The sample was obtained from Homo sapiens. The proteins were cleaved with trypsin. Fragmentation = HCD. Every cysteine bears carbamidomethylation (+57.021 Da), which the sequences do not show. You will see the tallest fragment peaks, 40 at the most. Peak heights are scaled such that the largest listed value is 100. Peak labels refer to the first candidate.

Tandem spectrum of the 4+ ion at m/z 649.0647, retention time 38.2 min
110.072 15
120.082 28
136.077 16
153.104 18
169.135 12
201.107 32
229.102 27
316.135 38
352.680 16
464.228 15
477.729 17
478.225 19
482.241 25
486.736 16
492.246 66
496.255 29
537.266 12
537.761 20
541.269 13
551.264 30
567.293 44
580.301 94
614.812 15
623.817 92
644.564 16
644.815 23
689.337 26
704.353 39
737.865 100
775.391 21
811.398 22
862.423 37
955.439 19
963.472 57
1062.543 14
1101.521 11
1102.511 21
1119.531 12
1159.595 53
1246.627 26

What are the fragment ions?
y4+ (496.255), y5+ (567.293), y6+ (704.353), y6++ (352.680), y7+ (775.391), y8+ (862.423), y9+ (963.472), y9++ (482.241), y10+ (1062.543), y11+ (1159.595), y11++ (580.301), y12+ (1246.627), y12++ (623.817), y13++ (689.337), y14++ (737.865), y14+++ (492.246), y15++ (811.398), y15+++ (541.269), b8++ (486.736), b9+ (1119.531), y12-H2O++ (614.812), b4-NH3+ (464.228), b8-NH3+ (955.439), b8-H2O++ (477.729), b8-NH3++ (478.225), b9-H2O+ (1101.521), b9-NH3+ (1102.511), b9-H2O++ (551.264), precursor-H2O++++ (644.564), precursor-NH3++++ (644.815), internal PM-CO (201.107), internal PM (229.102), internal PMS (316.135), Imm-H (110.072), Imm-F (120.082), Imm-Y (136.077)

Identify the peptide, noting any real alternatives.
QSHKYQAEFPMSPVTSAHAGTYR
Chance of being right: 99%